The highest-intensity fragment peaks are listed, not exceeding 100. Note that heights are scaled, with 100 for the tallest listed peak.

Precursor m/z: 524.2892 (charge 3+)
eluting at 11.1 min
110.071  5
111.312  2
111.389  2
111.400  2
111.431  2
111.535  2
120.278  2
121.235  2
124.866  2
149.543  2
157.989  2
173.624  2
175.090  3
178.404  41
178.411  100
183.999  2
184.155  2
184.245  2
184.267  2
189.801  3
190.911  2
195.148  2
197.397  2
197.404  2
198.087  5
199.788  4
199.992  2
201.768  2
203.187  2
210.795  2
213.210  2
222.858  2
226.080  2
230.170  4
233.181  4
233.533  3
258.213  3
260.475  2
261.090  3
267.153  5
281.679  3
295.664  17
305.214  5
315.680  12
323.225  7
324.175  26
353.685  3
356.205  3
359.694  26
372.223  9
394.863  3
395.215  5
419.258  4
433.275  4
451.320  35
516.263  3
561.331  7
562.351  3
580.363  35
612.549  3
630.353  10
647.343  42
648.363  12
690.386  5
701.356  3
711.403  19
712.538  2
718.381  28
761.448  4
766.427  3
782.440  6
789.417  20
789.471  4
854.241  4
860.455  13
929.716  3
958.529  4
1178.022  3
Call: [TMTpro]-NNGGAAAMEK[TMTpro]
Confidence: confident
Alternative assignments: nothing close
Modifications: a TMTpro tag on the N-terminus and a TMTpro tag on K10
Chemical formula: C53[13C]14H113N15[15N]4O21S
Matched intensity: 35%
Bonds covered: 7 of 9
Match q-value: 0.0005
Protein: Phosphoserine aminotransferase (PSAT1, Q9Y617)
Protein's organism: Homo sapiens
Stretches of unproven order: N2-G4
Annotated peaks:
mz,ion
647.343,b4
451.320,y1
580.363,y2
718.381,b5
789.417,b6
711.403,y3
860.455,b7
782.440,y4
690.386,a5
305.214,tag ion
419.258,b1
701.356,b5-NH3
562.351,y2-H2O
281.679,y2-H2O 2+
356.205,y3 2+

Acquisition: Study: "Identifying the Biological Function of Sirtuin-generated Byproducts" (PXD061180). Sample source (organism): Homo sapiens. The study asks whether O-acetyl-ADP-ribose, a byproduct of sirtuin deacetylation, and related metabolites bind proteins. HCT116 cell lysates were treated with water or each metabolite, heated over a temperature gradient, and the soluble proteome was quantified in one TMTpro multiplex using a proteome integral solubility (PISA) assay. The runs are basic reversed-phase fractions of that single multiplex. Sample conditions: strain: HCT116; material: cell lysate; extract: soluble fraction after 48-58 °C heat gradient; multiplexed treatments: water control, O-acetyl-ADP-ribose, ADP-ribose, nicotinamide, NAD, AMP (1 mM each). The digestion used trypsin. Spectra were recorded on Orbitrap Fusion Lumos using HCD fragmentation.